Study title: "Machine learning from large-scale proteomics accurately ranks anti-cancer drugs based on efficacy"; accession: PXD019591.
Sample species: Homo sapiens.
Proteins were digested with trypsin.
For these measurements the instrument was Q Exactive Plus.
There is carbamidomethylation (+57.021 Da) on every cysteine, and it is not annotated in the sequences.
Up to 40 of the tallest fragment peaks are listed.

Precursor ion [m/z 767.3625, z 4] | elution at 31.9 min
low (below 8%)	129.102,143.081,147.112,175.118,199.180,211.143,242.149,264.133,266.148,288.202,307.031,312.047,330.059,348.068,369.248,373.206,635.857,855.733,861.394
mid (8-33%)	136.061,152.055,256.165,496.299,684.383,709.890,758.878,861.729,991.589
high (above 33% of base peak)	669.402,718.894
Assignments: {"y1+ +K": 147.11, "y3+ +PE": 373.21, "y9+": 991.59, "y9++": 496.30, "b2+ +AA": 143.08, "b3+ +L": 256.17, "b4+ +I": 369.25, "y1-H2O+": 129.10, "y4-H2O++": 242.15}
Assignment: AALIQDQS(+79.97)EEEEEEEKHPPKPAKPEK
Reliability: strong, 90%
Could also be: -
Modifications: phosphorylation on S8
Precursor error: -0.7 ppm
Intensity explained: 17%
Cleavages seen: 6 of 25
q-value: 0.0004
Species: Homo sapiens
Precursor neutral mass: 3065.421 Da